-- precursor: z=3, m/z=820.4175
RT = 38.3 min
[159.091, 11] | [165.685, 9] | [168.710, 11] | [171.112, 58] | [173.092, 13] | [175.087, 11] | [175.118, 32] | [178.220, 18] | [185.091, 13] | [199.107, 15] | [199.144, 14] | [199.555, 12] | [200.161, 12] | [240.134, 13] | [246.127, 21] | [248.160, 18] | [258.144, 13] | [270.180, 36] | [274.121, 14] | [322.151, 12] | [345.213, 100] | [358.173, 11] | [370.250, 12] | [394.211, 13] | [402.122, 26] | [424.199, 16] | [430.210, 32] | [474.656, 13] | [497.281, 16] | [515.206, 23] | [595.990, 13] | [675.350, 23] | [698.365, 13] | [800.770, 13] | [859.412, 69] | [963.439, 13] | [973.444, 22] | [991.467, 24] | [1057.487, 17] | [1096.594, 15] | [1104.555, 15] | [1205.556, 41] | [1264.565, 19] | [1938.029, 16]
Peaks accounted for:
- y2 +TK, 248.160
- y3 +P, 345.213
- y6 +GC[Carbamidomethyl]I, 675.350
- y8 +NW[Oxidation], 991.467
- y9 +L, 1104.555
- y10 +C[Carbamidomethyl], 1264.565
- b2 +VA, 171.112
- b3 +V, 270.180
- b11, 1096.594
- y7-18, 859.412
- y7-18^2, 430.210
- y8-18, 973.444
- int PT, 199.107
- int VV, 199.144
- int EK-18, 240.134
- int C[Carbamidomethyl]L-28, 246.127
- int EK, 258.144
- int C[Carbamidomethyl]L, 274.121
- immonium W, 159.091
Match: VAVVEKENLGGVC[Carbamidomethyl]LNW[Oxidation]GC[Carbamidomethyl]IPTK (confidence 40%)
Precursor neutral mass: 2458.231 Da

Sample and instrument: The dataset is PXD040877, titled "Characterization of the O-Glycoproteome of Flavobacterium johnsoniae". Origin (species): Flavobacterium johnsoniae UW101. Recorded for this sample: strain: UW101; extract: SDS-PAGE gel bands, trypsin digest. The protein sample was treated with trypsin for digestion. Spectra from Orbitrap Fusion Lumos.